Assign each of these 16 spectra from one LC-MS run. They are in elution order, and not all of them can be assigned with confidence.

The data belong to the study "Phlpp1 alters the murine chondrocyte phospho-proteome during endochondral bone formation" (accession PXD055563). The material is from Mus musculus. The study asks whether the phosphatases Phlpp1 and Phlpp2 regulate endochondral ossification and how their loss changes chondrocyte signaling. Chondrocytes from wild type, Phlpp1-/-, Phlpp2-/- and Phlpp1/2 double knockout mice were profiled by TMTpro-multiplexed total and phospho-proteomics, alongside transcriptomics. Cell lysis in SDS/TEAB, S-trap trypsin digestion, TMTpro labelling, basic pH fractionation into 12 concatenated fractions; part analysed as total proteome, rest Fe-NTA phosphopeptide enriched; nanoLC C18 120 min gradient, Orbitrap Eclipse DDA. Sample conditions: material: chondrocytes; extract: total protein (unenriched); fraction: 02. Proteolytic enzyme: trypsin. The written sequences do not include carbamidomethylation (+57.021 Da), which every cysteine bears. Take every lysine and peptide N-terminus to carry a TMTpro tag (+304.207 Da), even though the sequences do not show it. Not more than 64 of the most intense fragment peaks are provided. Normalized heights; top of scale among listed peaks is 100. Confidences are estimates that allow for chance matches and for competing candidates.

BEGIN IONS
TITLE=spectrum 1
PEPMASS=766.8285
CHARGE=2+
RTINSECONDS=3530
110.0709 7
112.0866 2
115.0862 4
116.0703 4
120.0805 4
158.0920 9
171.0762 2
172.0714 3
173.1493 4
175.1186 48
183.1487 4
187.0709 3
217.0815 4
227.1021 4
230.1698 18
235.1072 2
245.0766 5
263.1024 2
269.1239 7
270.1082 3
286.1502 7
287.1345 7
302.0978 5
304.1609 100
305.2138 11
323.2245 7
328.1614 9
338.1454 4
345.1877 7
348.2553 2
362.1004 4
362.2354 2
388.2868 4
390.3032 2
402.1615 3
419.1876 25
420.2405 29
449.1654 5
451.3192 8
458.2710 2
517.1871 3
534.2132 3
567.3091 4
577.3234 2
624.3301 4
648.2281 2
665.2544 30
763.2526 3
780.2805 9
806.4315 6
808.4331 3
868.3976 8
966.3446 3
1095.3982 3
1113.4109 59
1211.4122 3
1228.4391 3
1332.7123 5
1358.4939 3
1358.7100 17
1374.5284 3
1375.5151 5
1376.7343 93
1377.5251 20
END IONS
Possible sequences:
  N[Deamidated]FGEDMDDER - 0.99
Mods: deamidation on N1
Calculated monoisotopic mass: 1531.6421 Da
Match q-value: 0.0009
Protein match: Polyadenylate-binding protein 1 (Pabpc1, P29341)
Explained peaks: imm(R-NH3) (112.0866), imm(F) (120.0805), y1-NH3 (158.0920), y1 (175.1186), internal GE (187.0709), internal ED-CO (217.0815), internal ED (245.0766), y2-H2O (286.1502), y2-NH3 (287.1345), internal GED (302.0978), y2 (304.1609), intact tag (305.2138), internal DMD (362.1004), y3-NH3 (402.1615), y3 (419.1876), b1 (420.2405), internal FGED (449.1654), y4-NH3 (517.1871), y4 (534.2132), b2 (567.3091), b3 (624.3301), y5-NH3 (648.2281), y5 (665.2544), y6-NH3 (763.2526), y6 (780.2805), b5 (868.3976), y8 (966.3446), y9-H2O (1095.3982), y9 (1113.4109)

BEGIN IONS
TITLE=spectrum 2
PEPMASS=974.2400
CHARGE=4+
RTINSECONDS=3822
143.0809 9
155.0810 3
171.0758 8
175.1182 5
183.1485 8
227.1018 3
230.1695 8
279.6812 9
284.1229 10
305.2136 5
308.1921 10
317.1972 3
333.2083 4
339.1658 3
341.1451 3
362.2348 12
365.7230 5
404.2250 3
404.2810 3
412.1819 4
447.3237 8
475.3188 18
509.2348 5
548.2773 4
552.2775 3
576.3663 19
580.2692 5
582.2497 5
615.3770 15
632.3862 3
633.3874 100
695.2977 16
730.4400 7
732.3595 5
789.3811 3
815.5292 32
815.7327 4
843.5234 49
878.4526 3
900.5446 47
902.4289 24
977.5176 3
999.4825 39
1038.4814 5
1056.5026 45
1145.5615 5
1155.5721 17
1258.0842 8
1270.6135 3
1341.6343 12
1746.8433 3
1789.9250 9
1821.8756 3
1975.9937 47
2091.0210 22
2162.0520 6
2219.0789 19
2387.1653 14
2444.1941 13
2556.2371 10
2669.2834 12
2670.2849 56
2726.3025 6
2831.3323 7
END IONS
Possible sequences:
  VTAGDSEVEAAAQAAGIHDAILSFPEGYETQVGER selected as M+1 - 0.35
Explained peaks: y1 (175.1182), intact tag (305.2136), b1 (404.2810), b3 (576.3663), b4-H2O (615.3770), b4 (633.3874), y9 (1038.4814)

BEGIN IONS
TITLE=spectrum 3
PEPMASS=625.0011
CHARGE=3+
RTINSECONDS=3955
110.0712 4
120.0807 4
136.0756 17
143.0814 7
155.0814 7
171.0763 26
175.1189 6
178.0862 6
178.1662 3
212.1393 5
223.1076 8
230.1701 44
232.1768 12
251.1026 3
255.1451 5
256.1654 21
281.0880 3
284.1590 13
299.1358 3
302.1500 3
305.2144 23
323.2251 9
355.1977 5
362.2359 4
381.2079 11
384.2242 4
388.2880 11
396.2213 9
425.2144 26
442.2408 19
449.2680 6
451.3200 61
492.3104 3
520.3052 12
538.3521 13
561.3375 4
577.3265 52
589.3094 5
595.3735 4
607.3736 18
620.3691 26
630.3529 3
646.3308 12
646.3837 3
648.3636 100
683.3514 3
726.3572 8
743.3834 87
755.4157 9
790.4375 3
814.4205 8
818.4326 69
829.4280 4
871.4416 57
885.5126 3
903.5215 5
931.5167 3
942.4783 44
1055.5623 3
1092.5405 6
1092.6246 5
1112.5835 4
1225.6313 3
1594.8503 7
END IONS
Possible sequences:
  GSAGAP[Oxidation]GIAGAPGFP[Oxidation]GPR - 0.75
Explained peaks: imm(F) (120.0807), internal P[Oxidation]G-CO (143.0814), internal PG (155.0814), internal P[Oxidation]G (171.0763), y1 (175.1189), y2-NH3 (255.1451), internal P[Oxidation]GI (284.1590), internal GAP[Oxidation]G (299.1358), internal PGF (302.1500), intact tag (305.2144), internal AP[Oxidation]GI (355.1977), b1 (362.2359), y4-NH3 (425.2144), y4 (442.2408), b2 (449.2680), a3 (492.3104), b3 (520.3052), b4 (577.3265), y5 (589.3094), a5 (620.3691), b5-H2O (630.3529), y6 (646.3308), b5 (648.3636), y7-NH3 (726.3572), y7 (743.3834), a7 (790.4375), y8 (814.4205), b7 (818.4326), y9 (871.4416), a8 (903.5215), b8 (931.5167), y10 (942.4783), y11 (1055.5623), y12 (1112.5835), y13 (1225.6313)

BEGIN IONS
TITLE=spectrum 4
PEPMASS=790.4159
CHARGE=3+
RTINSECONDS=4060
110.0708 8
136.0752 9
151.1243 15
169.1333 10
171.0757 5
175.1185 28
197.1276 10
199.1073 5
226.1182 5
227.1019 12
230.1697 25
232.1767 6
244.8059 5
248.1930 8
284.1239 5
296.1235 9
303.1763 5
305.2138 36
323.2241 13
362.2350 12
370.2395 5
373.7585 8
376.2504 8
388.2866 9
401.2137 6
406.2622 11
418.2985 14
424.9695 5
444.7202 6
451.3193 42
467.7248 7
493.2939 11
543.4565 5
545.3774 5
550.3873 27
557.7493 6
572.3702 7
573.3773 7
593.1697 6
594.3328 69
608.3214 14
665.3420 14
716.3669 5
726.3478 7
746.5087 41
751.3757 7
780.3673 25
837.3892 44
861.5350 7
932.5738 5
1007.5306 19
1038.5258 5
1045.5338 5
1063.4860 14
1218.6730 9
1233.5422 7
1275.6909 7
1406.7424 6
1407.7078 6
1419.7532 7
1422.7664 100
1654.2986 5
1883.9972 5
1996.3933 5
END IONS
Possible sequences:
  TSN[Deamidated]GDGPESTVSADPVVK - 0.99
Mods: deamidation on N3
Calculated monoisotopic mass: 2368.2255 Da
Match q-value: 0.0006
Protein match: WASH complex subunit 4 (Washc4, Q3UMB9)
Explained peaks: internal GPE (284.1239), intact tag (305.2138), y4²⁺ (373.7585), b1 (406.2622), y1 (451.3193), b2 (493.2939), y2 (550.3873), b3 (608.3214), b4 (665.3420), y4 (746.5087), b5 (780.3673), b6 (837.3892), y5 (861.5350), y6 (932.5738), b8 (1063.4860)

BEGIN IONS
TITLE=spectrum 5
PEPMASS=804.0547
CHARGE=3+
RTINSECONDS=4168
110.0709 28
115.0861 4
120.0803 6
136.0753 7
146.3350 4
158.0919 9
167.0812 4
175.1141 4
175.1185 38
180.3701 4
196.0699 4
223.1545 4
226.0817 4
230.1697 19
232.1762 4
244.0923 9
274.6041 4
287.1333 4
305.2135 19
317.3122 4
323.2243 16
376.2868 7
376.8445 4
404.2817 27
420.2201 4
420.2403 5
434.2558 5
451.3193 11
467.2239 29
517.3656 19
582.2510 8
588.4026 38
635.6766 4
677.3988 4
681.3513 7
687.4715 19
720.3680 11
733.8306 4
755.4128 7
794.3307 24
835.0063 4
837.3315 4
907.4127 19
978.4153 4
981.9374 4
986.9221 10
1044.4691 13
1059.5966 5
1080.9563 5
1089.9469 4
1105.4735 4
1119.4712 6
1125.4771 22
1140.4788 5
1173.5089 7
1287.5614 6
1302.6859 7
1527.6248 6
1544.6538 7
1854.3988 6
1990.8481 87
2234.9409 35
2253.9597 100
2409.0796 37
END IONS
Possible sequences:
  VLAVN[Deamidated]QENEHLM[Oxidation]EDYER - 0.70
  VLAVNQ[Deamidated]ENEHLM[Oxidation]EDYER - 0.15
  VLAVNQEN[Deamidated]EHLM[Oxidation]EDYER - 0.10
Protein match: Alpha-actinin-4 (Actn4, P57780)
Explained peaks under the best match: imm(H) (110.0709), imm(Y) (136.0753), y1-NH3 (158.0919), y1 (175.1185), y2-NH3 (287.1333), intact tag (305.2135), a1 (376.2868), b1 (404.2817), y3 (467.2239), b2 (517.3656), y4 (582.2510), b3 (588.4026), b4 (687.4715), b10²⁺ (720.3680), y6-CH4SO (794.3307), y7-CH4SO (907.4127), y8-CH4SO (1044.4691), b7 (1059.5966), y9-CH4SO (1173.5089), y10-CH4SO (1287.5614), b9 (1302.6859), y12-CH4SO (1544.6538)

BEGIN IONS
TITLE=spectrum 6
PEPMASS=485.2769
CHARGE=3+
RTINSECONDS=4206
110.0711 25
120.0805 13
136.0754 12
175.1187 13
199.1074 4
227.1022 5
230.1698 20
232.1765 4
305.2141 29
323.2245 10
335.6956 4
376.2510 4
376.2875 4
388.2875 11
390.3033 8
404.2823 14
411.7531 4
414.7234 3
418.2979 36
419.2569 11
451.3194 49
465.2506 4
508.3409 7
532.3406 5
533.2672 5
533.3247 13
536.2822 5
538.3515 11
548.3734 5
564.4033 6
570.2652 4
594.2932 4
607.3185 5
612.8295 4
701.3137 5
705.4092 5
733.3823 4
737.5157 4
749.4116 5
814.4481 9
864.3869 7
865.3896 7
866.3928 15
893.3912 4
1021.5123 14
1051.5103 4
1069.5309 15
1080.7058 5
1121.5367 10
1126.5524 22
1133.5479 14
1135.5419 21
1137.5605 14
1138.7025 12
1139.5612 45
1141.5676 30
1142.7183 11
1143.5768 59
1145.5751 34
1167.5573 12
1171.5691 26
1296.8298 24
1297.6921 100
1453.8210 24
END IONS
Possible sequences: no confident match

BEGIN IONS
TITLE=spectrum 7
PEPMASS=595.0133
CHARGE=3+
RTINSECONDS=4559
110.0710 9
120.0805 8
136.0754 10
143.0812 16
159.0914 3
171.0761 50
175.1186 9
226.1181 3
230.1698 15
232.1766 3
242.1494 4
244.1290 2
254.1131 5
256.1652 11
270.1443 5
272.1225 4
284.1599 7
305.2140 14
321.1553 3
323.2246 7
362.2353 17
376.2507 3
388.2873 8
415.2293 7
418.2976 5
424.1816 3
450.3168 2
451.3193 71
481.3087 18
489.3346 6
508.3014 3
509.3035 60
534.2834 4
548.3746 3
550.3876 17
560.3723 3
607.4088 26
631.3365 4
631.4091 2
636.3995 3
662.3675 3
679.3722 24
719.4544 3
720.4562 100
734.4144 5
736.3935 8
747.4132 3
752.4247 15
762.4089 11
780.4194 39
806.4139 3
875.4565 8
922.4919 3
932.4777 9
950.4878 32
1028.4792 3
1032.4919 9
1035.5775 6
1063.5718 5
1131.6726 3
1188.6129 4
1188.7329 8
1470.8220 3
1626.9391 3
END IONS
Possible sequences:
  GFP[Oxidation]GTP[Oxidation]GLP[Oxidation]GVK - 0.75
Explained peaks: imm(F) (120.0805), internal P[Oxidation]G-CO (143.0812), internal P[Oxidation]G (171.0761), internal P[Oxidation]GT-H2O (254.1131), internal P[Oxidation]GV (270.1443), internal P[Oxidation]GT (272.1225), internal P[Oxidation]GL (284.1599), intact tag (305.2140), b1 (362.2353), y1 (451.3193), a2 (481.3087), b2 (509.3035), y2 (550.3876), y3 (607.4088), b4 (679.3722), y4 (720.4562), a5 (752.4247), b5-H2O (762.4089), b5 (780.4194), b6-H2O (875.4565), a7 (922.4919), b7-H2O (932.4777), b7 (950.4878), a8 (1035.5775), b8 (1063.5718)

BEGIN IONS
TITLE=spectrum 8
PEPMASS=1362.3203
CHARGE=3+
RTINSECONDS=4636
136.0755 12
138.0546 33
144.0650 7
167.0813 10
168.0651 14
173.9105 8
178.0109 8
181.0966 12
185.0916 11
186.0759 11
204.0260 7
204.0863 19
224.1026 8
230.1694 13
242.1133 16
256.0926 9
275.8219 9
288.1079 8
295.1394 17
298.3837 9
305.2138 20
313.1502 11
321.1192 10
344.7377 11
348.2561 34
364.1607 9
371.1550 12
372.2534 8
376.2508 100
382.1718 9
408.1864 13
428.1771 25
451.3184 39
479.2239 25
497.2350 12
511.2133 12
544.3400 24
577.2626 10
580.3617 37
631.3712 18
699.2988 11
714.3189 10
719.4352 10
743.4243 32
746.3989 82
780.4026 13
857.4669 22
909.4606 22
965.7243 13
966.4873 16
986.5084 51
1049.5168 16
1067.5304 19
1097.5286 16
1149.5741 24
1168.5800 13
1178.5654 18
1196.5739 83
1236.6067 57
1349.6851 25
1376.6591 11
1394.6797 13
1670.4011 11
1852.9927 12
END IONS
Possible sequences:
  APASDYGTEPTPSGPSAPGGTDTTSQLSYENYEK selected as M+1 - 0.99
Mods: only the fixed ones
Calculated monoisotopic mass: 4082.9366 Da
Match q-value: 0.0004
Protein match: Kin of IRRE-like protein 1 (Kirrel1, Q80W68)
Explained peaks: imm(Y) (136.0755), internal PS-H2O (167.0813), internal PS (185.0916), internal PSG-H2O (224.1026), internal PSG (242.1133), intact tag (305.2138), internal GPSA (313.1502), a1 (348.2561), internal PASD (371.1550), b1 (376.2508), internal PGGTD (428.1771), y1 (451.3184), internal PSGPSA (497.2350), b3 (544.3400), y2 (580.3617), b4 (631.3712), y3 (743.4243), b5 (746.3989), y4 (857.4669), b6 (909.4606), b7 (966.4873), y5 (986.5084), b8-H2O (1049.5168), b8 (1067.5304), y17²⁺ (1097.5286), y6 (1149.5741), a9 (1168.5800), b9-H2O (1178.5654), b9 (1196.5739), y7 (1236.6067), y8 (1349.6851), b11-H2O (1376.6591), b11 (1394.6797)

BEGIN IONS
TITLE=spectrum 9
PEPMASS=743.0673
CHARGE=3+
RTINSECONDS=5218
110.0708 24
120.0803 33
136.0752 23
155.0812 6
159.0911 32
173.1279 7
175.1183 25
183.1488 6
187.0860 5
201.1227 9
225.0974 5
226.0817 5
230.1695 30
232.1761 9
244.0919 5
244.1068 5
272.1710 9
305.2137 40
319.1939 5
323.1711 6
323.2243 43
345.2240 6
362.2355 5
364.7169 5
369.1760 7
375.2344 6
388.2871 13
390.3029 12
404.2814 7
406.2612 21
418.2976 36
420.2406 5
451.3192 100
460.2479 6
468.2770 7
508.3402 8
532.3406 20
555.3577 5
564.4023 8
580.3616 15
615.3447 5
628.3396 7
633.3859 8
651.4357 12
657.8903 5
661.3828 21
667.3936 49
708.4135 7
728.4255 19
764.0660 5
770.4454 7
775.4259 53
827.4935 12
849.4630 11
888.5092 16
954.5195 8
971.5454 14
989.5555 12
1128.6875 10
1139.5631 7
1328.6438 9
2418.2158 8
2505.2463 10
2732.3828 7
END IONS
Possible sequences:
  LNENLTVN[Deamidated]GGGWSEK - 0.90
Mods: deamidation on N8
Calculated monoisotopic mass: 2226.1778 Da
Protein match: Protein LYRIC (Mtdh, Q80WJ7)
Explained peaks: imm(W) (159.0911), internal TV-CO (173.1279), internal TV (201.1227), internal NE-H2O (226.0817), internal NE (244.0919), internal GW (244.1068), intact tag (305.2137), a1 (390.3029), b1 (418.2976), y1 (451.3192), b2 (532.3406), y2 (580.3616), a3 (633.3859), b3 (661.3828), y3 (667.3936), b4 (775.4259), b5 (888.5092), b6-H2O (971.5454), b6 (989.5555), y8 (1139.5631)

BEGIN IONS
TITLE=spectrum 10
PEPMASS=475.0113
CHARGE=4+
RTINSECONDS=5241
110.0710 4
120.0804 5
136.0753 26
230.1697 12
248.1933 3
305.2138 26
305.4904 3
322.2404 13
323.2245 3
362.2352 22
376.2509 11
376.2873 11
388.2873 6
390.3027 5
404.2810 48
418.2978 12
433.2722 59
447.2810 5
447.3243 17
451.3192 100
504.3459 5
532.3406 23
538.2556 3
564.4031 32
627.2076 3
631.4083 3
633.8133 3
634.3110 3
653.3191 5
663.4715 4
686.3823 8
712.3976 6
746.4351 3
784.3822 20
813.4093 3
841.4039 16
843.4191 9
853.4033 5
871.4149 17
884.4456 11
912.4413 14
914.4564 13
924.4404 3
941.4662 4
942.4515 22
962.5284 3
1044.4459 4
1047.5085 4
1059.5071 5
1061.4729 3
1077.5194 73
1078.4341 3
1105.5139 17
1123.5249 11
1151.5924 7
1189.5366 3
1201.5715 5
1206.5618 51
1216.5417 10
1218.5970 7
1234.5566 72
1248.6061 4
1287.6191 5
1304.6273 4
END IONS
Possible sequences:
  QVVDSAYEVIK with a calcium ion in place of two protons (+37.947 Da); the site is not settled - 0.90
Protein match: L-lactate dehydrogenase A chain (Ldha, P06151)
Explained peaks: imm(Y) (136.0753), intact tag (305.2138), b1 (433.2722), y1 (451.3192), a2 (504.3459), b2 (532.3406), y2 (564.4031), b3 (631.4083), y8²⁺ (633.8133), y8²⁺ iso1 (634.3110), y3 (663.4715), b4 (784.3822), a5 (843.4191), b5-H2O (853.4033), b5 (871.4149), a6 (914.4564), b6-H2O (924.4404), b6 (942.4515), a7 (1077.5194), b7 (1105.5139), a8 (1206.5618), b8-H2O (1216.5417), b8 (1234.5566), y8-H2O (1248.6061)

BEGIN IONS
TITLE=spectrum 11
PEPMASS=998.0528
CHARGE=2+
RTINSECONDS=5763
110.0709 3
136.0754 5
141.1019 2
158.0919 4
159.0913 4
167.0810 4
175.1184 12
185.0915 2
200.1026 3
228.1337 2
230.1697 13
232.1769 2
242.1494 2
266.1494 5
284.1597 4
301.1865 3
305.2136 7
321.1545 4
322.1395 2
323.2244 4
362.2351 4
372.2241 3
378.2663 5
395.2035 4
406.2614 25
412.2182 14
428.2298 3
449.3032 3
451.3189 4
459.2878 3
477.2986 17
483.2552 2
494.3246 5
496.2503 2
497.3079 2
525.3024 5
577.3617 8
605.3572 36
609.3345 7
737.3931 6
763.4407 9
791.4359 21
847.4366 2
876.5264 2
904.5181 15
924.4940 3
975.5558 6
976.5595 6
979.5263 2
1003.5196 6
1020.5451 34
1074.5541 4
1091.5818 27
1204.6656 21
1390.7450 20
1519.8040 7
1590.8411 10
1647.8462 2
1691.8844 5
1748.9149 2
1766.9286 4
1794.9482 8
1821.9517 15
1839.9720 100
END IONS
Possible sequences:
  TAQWIAPSVQLTGYR - 0.99
Mods: only the fixed ones
Calculated monoisotopic mass: 1994.0910 Da
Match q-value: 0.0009
Explained peaks: imm(Y) (136.0754), y1-NH3 (158.0919), imm(W) (159.0913), internal PS-H2O (167.0810), y1 (175.1184), internal PS (185.0915), internal AQ (200.1026), internal VQ (228.1337), internal QL (242.1494), internal PSV-H2O (266.1494), internal PSV (284.1597), intact tag (305.2136), y2-NH3 (321.1545), internal TGY (322.1395), a1 (378.2663), y3 (395.2035), b1 (406.2614), internal PSVQ (412.2182), internal QWI (428.2298), a2 (449.3032), b2-H2O (459.2878), b2 (477.2986), y4 (496.2503), internal PSVQL (525.3024), a3 (577.3617), b3 (605.3572), y5 (609.3345), y6 (737.3931), a4 (763.4407), b4 (791.4359), a5 (876.5264), b5 (904.5181), b6 (975.5558), b6 iso1 (976.5595), y9-NH3 (1003.5196), y9 (1020.5451), y10-NH3 (1074.5541), y10 (1091.5818), y11 (1204.6656), y12 (1390.7450)

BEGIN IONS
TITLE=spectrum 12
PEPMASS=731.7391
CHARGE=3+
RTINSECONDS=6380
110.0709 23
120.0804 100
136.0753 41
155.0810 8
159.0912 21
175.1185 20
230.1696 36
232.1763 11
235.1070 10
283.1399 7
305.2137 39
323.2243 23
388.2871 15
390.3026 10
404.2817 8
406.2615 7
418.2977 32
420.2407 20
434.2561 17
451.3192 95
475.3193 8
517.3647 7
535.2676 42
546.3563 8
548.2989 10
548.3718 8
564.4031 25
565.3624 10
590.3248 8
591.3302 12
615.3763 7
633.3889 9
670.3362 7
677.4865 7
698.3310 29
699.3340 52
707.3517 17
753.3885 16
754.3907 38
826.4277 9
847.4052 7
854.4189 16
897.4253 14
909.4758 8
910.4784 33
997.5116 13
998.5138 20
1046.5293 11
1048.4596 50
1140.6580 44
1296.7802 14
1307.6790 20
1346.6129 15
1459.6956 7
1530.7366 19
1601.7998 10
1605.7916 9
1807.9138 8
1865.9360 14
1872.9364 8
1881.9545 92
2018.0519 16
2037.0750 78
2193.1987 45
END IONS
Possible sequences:
  ENAYDLEANLAVLK and a sodium ion in place of a proton (+21.982 Da), position not fixed by the fragments - 0.90
Protein match: Eukaryotic translation initiation factor 3 subunit K (Eif3k, Q9DBZ5)
Explained peaks: imm(Y) (136.0753), intact tag (305.2137), a1 (406.2615), b1 (434.2561), y1 (451.3192), b2 (548.2989), y2 (564.4031), b5 (897.4253), y9 (1296.7802), b9 (1346.6129), b10 (1459.6956), b11 (1530.7366), precursor (2193.1987)

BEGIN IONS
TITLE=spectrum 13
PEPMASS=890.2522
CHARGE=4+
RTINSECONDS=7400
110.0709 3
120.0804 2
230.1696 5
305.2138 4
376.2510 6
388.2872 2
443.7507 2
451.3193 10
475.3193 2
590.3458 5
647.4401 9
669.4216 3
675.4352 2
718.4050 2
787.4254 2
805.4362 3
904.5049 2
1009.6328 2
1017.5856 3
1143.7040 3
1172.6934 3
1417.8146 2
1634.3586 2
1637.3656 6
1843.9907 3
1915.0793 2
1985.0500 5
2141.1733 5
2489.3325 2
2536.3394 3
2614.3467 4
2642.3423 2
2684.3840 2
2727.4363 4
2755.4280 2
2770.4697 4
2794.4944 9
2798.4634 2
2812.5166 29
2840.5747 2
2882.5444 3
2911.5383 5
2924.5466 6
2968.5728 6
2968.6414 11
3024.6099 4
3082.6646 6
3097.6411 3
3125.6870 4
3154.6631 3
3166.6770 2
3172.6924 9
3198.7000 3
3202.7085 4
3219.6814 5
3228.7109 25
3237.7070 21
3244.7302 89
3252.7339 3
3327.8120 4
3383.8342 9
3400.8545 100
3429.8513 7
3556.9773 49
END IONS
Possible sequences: unidentified

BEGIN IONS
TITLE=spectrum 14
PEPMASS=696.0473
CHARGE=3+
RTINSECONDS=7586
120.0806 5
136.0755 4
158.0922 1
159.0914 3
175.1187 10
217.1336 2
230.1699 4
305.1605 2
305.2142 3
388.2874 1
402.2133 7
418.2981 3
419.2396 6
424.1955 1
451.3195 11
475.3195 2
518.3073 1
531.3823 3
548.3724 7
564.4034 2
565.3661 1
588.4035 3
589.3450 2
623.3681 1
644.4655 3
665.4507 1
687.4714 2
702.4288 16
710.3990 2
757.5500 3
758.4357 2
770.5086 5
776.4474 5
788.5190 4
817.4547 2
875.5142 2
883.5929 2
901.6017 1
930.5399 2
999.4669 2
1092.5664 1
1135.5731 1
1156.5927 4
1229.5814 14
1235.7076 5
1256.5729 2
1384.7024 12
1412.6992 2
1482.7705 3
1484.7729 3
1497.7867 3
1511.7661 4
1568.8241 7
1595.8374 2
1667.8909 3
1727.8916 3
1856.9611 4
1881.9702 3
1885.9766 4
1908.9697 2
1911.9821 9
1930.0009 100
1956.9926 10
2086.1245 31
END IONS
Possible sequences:
  WTQTLAELDLAVPFR + a sodium ion in place of a proton (+21.982 Da) (site open) - 0.90
Protein match: Nuclear migration protein nudC (Nudc, O35685)
Explained peaks: imm(F) (120.0806), y1-NH3 (158.0922), imm(W) (159.0914), y1 (175.1187), y2-NH3 (305.1605), intact tag (305.2142), y3-NH3 (402.2133), y3 (419.2396), y4 (518.3073), y5 (589.3450), y6 (702.4288), y7 (817.4547), y8 (930.5399), y10-NH3 (1135.5731), b7 (1156.5927), b9 (1384.7024), b10 (1497.7867), b11 (1568.8241), y14 (1595.8374), b12 (1667.8909), precursor (2086.1245)

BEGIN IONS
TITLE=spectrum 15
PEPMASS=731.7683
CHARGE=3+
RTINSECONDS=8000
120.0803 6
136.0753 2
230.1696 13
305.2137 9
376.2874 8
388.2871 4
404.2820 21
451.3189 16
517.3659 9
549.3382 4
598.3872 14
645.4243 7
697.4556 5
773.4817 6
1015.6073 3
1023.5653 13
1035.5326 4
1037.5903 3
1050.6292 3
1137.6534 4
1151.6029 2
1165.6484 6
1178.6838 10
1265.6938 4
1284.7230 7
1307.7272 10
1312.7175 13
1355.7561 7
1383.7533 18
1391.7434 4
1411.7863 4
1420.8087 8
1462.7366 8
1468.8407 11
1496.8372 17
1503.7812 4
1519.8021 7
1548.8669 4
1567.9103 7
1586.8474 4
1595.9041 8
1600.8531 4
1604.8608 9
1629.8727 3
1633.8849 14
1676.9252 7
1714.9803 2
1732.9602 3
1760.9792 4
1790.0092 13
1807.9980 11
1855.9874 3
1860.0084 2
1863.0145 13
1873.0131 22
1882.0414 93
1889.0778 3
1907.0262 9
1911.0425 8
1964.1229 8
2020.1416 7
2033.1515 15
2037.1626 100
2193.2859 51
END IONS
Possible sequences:
  VIQQLEGAFALVFK and a sodium ion in place of a proton (+21.982 Da), position not fixed by the fragments - 0.90
Explained peaks: imm(F) (120.0803), intact tag (305.2137), a1 (376.2874), b1 (404.2820), y1 (451.3189), b2 (517.3659), y2 (598.3872), b3 (645.4243), y3 (697.4556), b4 (773.4817), b6 (1037.5903), a8 (1137.6534), b8 (1165.6484), a9 (1284.7230), y9 (1307.7272), b9 (1312.7175), a10 (1355.7561), b10 (1383.7533), y10 (1420.8087), a11 (1468.8407), b11 (1496.8372), y11 (1548.8669), a12 (1567.9103), b12 (1595.9041), y12 (1676.9252), y13 (1790.0092), precursor (2193.2859)

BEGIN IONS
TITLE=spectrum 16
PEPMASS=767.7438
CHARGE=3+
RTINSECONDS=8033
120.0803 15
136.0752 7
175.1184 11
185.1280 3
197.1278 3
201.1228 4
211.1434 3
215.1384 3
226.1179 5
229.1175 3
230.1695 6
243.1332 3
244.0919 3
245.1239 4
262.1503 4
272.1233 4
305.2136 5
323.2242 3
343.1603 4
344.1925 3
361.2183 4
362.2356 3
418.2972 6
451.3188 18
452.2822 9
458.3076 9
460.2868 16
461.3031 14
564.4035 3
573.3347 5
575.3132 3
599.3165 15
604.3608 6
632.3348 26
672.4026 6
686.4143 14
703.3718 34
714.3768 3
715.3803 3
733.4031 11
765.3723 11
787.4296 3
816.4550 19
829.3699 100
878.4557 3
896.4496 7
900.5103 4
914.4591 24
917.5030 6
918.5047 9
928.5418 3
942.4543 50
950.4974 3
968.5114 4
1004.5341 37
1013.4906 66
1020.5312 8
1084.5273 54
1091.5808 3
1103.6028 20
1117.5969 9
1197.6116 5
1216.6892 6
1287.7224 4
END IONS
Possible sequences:
  FM[Oxidation]DDIAALVSTIAGDVVSR selected as M+1 - 0.99
Mods: oxidation on M2
Calculated monoisotopic mass: 2299.2054 Da
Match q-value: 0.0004
Protein match: Dedicator of cytokinesis protein 7 (Dock7, Q8R1A4)
Explained peaks: imm(F) (120.0803), y1 (175.1184), internal IA (185.1280), internal TI-H2O (197.1278), internal DI-CO (201.1228), internal TI (215.1384), internal DI (229.1175), internal AGD (244.0919), y2-NH3 (245.1239), y2 (262.1503), internal GDV (272.1233), intact tag (305.2136), internal AGDV (343.1603), y3-NH3 (344.1925), y3 (361.2183), b1 (452.2822), y4 (460.2868), y5 (575.3132), b2 (599.3165), y6 (632.3348), y7 (703.3718), b4-CH4SO (765.3723), y8 (816.4550), b4 (829.3699), b5-CH4SO (878.4557), a5 (914.4591), y9 (917.5030), y9 iso1 (918.5047), b5 (942.4543), y10 (1004.5341), b6 (1013.4906), b7-CH4SO (1020.5312), b7 (1084.5273), y11 (1103.6028), b8 (1197.6116), y12 (1216.6892), y13 (1287.7224)